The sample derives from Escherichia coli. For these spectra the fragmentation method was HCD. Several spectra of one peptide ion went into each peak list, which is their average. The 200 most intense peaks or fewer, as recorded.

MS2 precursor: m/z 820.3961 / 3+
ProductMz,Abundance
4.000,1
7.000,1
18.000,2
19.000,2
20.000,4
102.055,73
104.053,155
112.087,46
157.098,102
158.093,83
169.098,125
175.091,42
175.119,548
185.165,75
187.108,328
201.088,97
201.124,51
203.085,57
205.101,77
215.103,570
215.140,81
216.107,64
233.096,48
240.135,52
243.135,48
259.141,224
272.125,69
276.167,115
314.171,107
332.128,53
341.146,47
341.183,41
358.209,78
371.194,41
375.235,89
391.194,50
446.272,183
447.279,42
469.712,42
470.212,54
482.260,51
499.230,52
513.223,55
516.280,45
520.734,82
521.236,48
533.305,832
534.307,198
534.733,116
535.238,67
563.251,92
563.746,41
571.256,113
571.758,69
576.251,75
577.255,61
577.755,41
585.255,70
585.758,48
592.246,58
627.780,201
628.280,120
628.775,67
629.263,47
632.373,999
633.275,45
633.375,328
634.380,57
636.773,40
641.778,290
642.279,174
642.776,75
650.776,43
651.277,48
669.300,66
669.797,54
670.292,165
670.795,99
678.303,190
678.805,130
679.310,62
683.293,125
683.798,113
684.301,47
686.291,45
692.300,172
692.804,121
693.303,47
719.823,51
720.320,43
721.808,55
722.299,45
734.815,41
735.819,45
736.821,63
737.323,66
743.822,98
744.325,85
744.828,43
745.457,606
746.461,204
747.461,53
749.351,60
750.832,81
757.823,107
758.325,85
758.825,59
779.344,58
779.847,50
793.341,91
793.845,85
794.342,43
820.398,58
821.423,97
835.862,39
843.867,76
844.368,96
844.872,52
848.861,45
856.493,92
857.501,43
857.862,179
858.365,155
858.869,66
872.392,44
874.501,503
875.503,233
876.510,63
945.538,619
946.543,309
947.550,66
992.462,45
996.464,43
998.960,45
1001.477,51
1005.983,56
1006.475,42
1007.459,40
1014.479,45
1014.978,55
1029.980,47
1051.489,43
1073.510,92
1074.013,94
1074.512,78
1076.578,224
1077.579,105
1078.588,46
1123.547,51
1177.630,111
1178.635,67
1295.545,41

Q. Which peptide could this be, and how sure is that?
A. {"VDVGSTLVESAGETMAEIVSAVTR with a potassium ion in place of a proton (+37.956 Da) (unlocalised)": "confident, 99%"}

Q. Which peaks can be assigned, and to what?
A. 102.055 E immonium | 104.053 M immonium | 112.087 R-NH3 immonium | 157.098 int(VG) | 158.093 y1-NH3+ | 175.091 int(MA-CO) | 175.119 y1+ | 187.108 a2+ | 201.088 int(AE) | 201.124 int(VT) | 203.085 int(MA) | 205.101 int(TM-CO) | 215.103 b2+ | 215.140 int(TL) | 216.107 b2+ M+1 | 233.096 int(TM) | 243.135 int(EI) | 259.141 y2-NH3+ | 272.125 int(DVG) | 276.167 y2+ | 314.171 b3+ | 332.128 int(MAE) | 358.209 y3-NH3+ | 371.194 b4+ | 375.235 y3+ | 446.272 y4+ | 447.279 y4+ M+1 | 516.280 y5-NH3+ | 533.305 y5+ | 534.307 y5+ M+1 | 632.373 y6+ | 633.375 y6+ M+1 | 634.380 y6+ M+2 | 745.457 y7+ | 746.461 y7+ M+1 | 747.461 y7+ M+2 | 820.398 prec+++ | 856.493 y8-H2O+ | 857.501 y8-H2O+ M+1 | 874.501 y8+ | 875.503 y8+ M+1 | 876.510 y8+ M+2 | 945.538 y9+ | 946.543 y9+ M+1 | 947.550 y9+ M+2 | 1001.477 y19++ | 1073.510 y21++ | 1074.013 y21++ M+1 | 1074.512 y21++ M+2 | 1076.578 y10+ | 1077.579 y10+ M+1 | 1078.588 y10+ M+2 | 1177.630 y11+ | 1178.635 y11+ M+1

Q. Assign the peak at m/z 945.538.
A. The ion at m/z 945.538 is y9+, corresponding to the last 9 residues (AEIVSAVTR), charge 1+.